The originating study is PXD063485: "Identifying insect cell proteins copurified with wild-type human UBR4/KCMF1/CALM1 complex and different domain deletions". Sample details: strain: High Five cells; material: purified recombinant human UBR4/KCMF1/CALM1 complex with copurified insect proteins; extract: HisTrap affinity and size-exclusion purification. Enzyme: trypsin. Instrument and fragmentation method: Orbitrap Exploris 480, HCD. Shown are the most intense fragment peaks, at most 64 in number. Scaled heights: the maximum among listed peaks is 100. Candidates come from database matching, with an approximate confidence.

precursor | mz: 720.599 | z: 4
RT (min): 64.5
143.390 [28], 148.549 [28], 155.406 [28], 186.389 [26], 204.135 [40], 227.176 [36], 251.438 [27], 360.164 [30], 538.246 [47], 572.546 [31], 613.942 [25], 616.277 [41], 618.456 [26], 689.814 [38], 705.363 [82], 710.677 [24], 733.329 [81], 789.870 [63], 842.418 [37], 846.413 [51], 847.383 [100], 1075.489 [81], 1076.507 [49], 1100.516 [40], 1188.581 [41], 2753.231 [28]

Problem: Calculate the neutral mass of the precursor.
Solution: 2878.367 Da = 4 × (m/z − 1.00728).

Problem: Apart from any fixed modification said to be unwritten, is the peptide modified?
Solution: Yes, this peptide has carbamidomethylation on C1.

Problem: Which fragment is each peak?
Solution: y2 +GK at 204.14 | y7 at 705.36 | y8 +H at 842.42 | y10 +EE at 1100.52 | y11(2+) +M at 616.28 | y12(2+) +F at 689.81 | y13(2+) +S at 733.33 | y14(2+) +L at 789.87 | y15(2+) +L at 846.41 | b6(2+) at 360.16 | b7 +Q at 847.38 | b9 +LD at 1075.49 | b9(2+) at 538.25 | b10 +L at 1188.58 | int(LL) at 227.18

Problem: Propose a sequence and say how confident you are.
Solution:
* C(cam)RVSSEQLDLLLSFMEEHPDFAAGK (confident, 99%)

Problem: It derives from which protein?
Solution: Regulatory protein zeste (LOC113498421, A0A7E5W0Y7), residues 8 to 32.

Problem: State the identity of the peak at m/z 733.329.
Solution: m/z 733.329 is y13(2+): the last 13 residues (SFMEEHPDFAAGK), charge 2+.